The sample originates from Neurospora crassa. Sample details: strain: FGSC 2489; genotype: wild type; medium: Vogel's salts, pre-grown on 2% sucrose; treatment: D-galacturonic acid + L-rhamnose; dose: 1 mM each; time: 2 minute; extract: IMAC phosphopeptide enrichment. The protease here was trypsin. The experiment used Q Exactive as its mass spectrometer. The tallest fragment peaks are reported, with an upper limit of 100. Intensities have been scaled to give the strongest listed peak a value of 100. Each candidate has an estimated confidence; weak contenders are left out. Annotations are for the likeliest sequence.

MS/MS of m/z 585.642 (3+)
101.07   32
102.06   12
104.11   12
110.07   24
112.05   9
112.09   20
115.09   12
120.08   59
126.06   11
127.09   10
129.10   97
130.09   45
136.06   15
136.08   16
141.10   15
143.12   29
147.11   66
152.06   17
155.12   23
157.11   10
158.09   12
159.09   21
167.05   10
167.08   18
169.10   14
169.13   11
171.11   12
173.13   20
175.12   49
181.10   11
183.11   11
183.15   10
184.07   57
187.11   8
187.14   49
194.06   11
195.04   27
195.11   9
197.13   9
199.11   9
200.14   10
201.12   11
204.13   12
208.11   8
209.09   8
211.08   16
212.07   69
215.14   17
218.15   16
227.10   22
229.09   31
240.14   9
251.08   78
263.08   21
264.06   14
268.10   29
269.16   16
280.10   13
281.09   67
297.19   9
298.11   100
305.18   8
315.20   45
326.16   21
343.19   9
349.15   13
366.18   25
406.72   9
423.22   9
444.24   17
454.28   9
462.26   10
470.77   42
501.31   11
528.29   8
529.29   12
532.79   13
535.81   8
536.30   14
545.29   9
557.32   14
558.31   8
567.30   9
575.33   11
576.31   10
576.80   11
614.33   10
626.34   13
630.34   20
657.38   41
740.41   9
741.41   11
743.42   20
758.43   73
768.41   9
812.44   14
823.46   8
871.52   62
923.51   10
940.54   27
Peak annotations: Q immonium 101.07, E immonium 102.06, y1-H2O 129.10, y1-NH3 130.09, y1 147.11, y2-NH3 187.11, a2 187.14, b2-H2O 197.13, y2 204.13, b2 215.14, y3 305.18, y6^2 315.20, b4-NH3 423.22, y5 501.31, y10^2 545.29
Call: TLQPPEVPS[Phospho]PKPVTGK, 0.90
Elemental formula: C76H128N19O26P
Matched intensity: 20%
Cleavages seen: 7 of 15
Species: Neurospora crassa
Neutral mass: 1753.904 Da
Residues the ladder does not order: T1-L2, Q3-E6, V7-P10, P12-V13